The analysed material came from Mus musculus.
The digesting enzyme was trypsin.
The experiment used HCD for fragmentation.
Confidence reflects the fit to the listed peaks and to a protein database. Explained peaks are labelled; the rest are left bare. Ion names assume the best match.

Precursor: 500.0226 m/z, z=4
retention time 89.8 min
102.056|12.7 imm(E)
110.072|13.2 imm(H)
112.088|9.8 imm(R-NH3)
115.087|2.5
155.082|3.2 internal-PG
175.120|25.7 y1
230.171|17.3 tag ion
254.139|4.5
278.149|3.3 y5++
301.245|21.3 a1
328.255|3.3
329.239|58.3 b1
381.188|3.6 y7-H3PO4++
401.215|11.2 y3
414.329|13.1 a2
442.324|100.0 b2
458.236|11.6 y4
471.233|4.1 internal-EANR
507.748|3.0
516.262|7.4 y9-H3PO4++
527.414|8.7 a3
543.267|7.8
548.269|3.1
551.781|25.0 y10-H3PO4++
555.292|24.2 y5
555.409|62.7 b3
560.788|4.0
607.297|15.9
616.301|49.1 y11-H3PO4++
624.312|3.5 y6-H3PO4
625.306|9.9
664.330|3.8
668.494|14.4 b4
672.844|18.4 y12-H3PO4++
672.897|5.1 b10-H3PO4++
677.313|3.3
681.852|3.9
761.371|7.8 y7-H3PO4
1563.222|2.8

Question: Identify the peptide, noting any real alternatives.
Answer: [+229.1629]-VLLLEANRHS[+79.9663]PGPER (confidence 0.99)

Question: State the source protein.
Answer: CAP-Gly domain-containing linker protein 2 (Clip2, Q9Z0H8), residues 915 to 929 (not unique: other genes encoding it, 1).

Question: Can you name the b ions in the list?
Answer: b1, b2, b3 and b4.